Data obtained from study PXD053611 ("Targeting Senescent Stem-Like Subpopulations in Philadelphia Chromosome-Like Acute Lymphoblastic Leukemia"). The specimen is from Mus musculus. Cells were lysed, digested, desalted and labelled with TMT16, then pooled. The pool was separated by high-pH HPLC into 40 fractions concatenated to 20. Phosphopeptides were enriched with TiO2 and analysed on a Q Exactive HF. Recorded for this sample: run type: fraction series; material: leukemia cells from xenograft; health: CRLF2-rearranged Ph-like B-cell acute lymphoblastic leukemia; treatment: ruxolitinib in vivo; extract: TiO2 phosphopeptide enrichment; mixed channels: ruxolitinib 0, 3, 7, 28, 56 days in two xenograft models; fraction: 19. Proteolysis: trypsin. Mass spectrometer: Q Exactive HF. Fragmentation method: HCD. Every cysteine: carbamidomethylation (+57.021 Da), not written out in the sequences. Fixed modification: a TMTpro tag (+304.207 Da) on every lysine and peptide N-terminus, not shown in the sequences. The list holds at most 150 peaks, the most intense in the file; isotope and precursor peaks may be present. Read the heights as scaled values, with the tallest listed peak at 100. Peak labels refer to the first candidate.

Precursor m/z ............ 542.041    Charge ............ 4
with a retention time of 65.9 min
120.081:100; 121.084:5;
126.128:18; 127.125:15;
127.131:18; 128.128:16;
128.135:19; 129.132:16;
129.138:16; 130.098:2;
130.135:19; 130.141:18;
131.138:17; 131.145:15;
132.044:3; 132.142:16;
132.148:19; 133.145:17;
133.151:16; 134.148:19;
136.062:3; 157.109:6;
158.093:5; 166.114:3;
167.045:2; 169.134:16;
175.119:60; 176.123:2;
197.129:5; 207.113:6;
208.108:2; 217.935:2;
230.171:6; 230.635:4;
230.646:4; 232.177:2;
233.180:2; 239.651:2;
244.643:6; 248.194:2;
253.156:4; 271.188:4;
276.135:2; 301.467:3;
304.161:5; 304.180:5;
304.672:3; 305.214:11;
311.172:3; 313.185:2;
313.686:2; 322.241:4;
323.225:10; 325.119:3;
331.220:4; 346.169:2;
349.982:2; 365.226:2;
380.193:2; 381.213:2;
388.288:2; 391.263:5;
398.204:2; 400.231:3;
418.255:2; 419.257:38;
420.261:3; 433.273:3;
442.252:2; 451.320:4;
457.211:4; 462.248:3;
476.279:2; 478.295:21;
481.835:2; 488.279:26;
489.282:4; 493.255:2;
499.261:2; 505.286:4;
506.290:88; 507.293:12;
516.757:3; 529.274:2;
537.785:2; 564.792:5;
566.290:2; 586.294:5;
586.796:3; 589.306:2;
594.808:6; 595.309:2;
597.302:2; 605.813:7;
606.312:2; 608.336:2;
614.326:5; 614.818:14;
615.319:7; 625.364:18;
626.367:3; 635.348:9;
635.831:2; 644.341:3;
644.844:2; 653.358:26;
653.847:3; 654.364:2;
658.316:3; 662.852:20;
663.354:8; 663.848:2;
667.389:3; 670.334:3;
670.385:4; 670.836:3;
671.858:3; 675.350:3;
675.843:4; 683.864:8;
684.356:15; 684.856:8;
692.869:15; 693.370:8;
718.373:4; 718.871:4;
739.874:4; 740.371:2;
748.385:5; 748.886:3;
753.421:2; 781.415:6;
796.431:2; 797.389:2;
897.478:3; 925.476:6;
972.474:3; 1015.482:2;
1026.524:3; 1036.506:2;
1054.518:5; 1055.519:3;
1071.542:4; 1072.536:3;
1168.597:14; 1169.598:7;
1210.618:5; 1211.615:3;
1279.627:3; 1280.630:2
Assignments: 175.119 -> y1 | 331.220 -> y2 | 166.114 -> y2++ | 230.635 -> y3++ | 589.306 -> y4 | 537.785 -> y8++ | 594.808 -> y9++ | 644.341 -> y10++ | 692.869 -> y11++ | 462.248 -> y11+++ | 419.257 -> b1 | 506.290 -> b2 | 653.358 -> b3 | 781.415 -> b4 | 157.109 -> y1-H2O | 158.093 -> y1-NH3 | 442.252 -> y3-H2O | 529.274 -> y8-NH3++ | 586.294 -> y9-NH3++ | 635.831 -> y10-NH3++ | 683.864 -> y11-H2O++ | 684.356 -> y11-NH3++ | 748.385 -> y12-NH3++ | 488.279 -> b2-H2O | 635.348 -> b3-H2O | 391.263 -> a1 | 478.295 -> a2 | 625.364 -> a3 | 753.421 -> a4 | 169.134 -> int PV-CO | 197.129 -> int PV | 276.135 -> int FQ | 311.172 -> int PVN | 398.204 -> int PVNS | 667.389 -> int PVNSLR | 120.081 -> imm. F | 305.214 -> intact tag | 126.128 -> reporter | 127.125 -> reporter | 127.131 -> reporter | 128.128 -> reporter | 128.135 -> reporter | 129.132 -> reporter | 129.138 -> reporter | 130.135 -> reporter | 130.141 -> reporter | 131.138 -> reporter | 131.145 -> reporter | 132.142 -> reporter | 132.148 -> reporter | 133.145 -> reporter | 133.151 -> reporter | 134.148 -> reporter | 121.084 -> imm. F 13C | 176.123 -> y1 13C | 420.261 -> b1 13C | 489.282 -> b2-H2O 13C | 507.293 -> b2 13C | 586.796 -> y9-NH3++ 13C | 595.309 -> y9++ 13C | 626.367 -> a3 13C | 644.844 -> y10++ 13C | 654.364 -> b3 13C | 684.856 -> y11-NH3++ 13C | 693.370 -> y11++ 13C | 748.886 -> y12-NH3++ 13C
First choice: NSFQPVNSLREEERR
Conf.: secure
Modifications: only the fixed ones; Calculated monoisotopic mass: 2164.1310 Da; Share of listed intensity explained: 73%; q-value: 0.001; Source protein: RNA-binding protein 5 (Rbm5, Q91YE7); Species: Mus musculus; Precursor neutral mass: 2164.135 Da; Order not shown by the fragments: S8-E11